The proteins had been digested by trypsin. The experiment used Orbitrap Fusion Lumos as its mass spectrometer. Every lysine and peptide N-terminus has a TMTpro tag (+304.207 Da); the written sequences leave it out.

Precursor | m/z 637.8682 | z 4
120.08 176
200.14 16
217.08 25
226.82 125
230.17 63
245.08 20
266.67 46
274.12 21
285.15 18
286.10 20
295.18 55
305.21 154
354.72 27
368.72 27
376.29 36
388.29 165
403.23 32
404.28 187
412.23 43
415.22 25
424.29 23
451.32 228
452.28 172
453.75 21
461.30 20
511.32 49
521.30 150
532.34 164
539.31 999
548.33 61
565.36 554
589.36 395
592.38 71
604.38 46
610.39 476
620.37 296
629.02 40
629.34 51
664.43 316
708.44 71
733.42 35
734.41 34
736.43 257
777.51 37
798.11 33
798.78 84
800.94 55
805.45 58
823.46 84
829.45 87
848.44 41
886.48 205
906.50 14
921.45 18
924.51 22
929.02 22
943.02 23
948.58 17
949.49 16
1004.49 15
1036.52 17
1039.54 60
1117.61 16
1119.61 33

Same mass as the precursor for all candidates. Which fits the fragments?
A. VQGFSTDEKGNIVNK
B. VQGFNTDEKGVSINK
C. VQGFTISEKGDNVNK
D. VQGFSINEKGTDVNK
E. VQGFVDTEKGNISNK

Option A: VQGFSTDEKGNIVNK. Matched fragment ions of the b and y series: 16 for A, 6 for B, 8 for C, 9 for D and 6 for E.

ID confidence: very high
Annotation: y(1) at 451.32, y(2) at 565.36, y(3) at 664.43, y(4) at 777.51, y(6) at 948.58, b(1) at 404.28, b(2) at 532.34, b(3) at 589.36, b(4) at 736.43, b(5) at 823.46, b(6) at 924.51, b(7) at 1039.54, b(9)++ at 800.94, b(10)++ at 829.45, b(11)++ at 886.48, b(12)++ at 943.02, y(2)-NH3 at 548.33, b(5)-H2O at 805.45, b(6)-H2O at 906.50, a(1) at 376.29, a(4) at 708.44, int. TD at 217.08, int. DE at 245.08, int. GNI at 285.15, int. KGN at 604.38, int. EKGN at 733.42, F immonium at 120.08, cleaved tag at 305.21